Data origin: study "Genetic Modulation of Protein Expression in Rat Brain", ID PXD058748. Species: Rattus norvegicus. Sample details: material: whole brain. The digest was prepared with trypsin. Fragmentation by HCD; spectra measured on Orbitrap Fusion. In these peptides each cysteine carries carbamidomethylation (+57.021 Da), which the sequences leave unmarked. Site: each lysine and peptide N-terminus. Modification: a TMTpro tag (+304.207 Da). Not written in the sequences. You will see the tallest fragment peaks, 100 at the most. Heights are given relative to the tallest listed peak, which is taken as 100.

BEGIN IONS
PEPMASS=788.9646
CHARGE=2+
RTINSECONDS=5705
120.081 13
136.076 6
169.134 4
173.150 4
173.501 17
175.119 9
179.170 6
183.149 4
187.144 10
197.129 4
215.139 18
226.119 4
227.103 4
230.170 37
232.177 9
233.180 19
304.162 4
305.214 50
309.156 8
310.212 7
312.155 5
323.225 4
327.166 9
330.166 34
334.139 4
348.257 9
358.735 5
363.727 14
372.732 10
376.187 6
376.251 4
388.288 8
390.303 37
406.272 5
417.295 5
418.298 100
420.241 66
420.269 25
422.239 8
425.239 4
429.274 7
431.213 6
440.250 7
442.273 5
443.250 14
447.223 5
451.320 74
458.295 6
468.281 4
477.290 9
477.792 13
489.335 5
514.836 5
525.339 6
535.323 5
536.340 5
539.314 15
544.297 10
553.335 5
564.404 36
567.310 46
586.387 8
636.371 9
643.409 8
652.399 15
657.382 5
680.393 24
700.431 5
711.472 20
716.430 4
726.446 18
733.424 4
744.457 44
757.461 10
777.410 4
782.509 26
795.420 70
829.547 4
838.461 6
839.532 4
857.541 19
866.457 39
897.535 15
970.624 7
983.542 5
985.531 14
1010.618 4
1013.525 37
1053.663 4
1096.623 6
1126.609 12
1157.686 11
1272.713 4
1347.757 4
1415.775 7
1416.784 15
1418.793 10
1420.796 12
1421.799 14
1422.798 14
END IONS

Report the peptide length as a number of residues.
The peptide is 8 residues long.

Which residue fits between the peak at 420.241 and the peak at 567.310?
The observed gap, 147.069, agrees with the residue mass of phenylalanine (F), 147.068.

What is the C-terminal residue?
K, lysine.

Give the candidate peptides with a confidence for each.
DFIDAFLK
Estimated confidence: very strong

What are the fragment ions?
451.320 y1
564.404 y2
711.472 y3
782.509 y4
897.535 y5
1010.618 y6
1157.686 y7
420.241 b1
567.310 b2
680.393 b3
795.420 b4
866.457 b5
1013.525 b6
1126.609 b7
777.410 b4-H2O
539.314 a2
652.399 a3
838.461 a5
985.531 a6
334.139 int DAF
376.187 int FID
447.223 int FIDA
120.081 imm F
305.214 intact tag